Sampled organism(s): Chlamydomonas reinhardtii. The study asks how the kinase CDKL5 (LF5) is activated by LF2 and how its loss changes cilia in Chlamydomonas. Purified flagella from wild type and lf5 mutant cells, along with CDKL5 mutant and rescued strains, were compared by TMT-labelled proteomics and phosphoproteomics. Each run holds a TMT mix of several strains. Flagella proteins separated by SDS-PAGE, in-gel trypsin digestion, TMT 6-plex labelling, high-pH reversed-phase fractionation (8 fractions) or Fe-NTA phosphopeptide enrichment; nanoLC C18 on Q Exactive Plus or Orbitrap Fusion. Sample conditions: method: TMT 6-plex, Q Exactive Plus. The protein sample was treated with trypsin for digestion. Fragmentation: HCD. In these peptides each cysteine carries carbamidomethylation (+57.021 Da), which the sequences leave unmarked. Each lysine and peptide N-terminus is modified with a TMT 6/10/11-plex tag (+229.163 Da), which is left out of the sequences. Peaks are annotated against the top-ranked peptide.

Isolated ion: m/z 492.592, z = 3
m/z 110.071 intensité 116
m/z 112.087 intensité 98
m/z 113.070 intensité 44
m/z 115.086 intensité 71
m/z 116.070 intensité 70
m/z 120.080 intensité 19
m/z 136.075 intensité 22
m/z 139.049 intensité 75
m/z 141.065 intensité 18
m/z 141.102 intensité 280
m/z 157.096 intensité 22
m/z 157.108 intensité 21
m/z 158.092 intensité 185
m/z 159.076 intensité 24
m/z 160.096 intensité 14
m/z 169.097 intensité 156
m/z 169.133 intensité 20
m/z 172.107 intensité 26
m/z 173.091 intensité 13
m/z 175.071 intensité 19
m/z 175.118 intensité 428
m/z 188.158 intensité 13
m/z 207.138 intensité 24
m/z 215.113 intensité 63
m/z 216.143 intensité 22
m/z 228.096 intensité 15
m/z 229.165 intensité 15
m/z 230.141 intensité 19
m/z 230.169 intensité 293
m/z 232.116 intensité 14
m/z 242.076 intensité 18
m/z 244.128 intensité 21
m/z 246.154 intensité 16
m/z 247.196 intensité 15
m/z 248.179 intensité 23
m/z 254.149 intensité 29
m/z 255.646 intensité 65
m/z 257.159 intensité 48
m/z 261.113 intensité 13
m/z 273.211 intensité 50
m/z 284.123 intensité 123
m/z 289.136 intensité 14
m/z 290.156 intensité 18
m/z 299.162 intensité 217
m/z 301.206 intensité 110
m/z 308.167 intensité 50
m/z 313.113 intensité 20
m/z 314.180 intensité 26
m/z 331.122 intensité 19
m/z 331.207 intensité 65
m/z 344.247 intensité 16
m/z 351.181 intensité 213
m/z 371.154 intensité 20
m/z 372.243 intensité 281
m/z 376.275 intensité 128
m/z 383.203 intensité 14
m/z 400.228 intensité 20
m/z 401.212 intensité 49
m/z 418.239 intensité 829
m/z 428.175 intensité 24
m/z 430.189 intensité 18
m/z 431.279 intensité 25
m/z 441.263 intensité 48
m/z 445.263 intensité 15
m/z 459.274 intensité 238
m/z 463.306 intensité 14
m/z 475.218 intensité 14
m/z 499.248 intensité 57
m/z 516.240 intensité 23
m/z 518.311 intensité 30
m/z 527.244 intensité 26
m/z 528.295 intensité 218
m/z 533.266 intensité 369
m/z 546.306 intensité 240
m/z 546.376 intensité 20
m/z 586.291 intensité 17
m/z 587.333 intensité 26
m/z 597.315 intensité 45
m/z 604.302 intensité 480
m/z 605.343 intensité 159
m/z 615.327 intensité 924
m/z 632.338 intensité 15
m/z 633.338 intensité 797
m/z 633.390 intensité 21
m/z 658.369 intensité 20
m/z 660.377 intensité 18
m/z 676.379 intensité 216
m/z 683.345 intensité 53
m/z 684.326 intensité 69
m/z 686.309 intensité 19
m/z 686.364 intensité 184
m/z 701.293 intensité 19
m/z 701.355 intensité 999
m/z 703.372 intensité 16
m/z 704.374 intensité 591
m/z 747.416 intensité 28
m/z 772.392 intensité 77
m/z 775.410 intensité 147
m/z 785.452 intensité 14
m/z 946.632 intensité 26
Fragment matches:
175.118  y1
331.207  y3
418.239  y4
533.266  y5
604.302  y6
701.355  y7
351.181  y7(2+)
772.392  y8
301.206  b1
372.243  b2
459.274  b3
546.306  b4
633.338  b5
704.374  b6
775.410  b7
157.108  y1-H2O
158.092  y1-NH3
257.159  y2-NH3
314.180  y3-NH3
400.228  y4-H2O
401.212  y4-NH3
516.240  y5-NH3
586.291  y6-H2O
683.345  y7-H2O
684.326  y7-NH3
441.263  b3-H2O
528.295  b4-H2O
615.327  b5-H2O
686.364  b6-H2O
273.211  a1
344.247  a2
431.279  a3
518.311  a4
605.343  a5
676.379  a6
747.416  a7
141.065  internal-AS-H2O
141.102  internal-AP-CO
157.096  internal-GV
159.076  internal-AS
169.097  internal-AP
175.071  internal-SS
244.128  internal-SGV
284.123  internal-PAD
331.122  internal-ADSG
371.154  internal-PADS
428.175  internal-PADSG
527.244  internal-PADSGV
112.087  imm(R-NH3)
230.169  intact tag
What it could be:
1. AASSSAAPADSGVR (0.99)
Cleavages seen: 12 of 13
Order taken from the database: G12-V13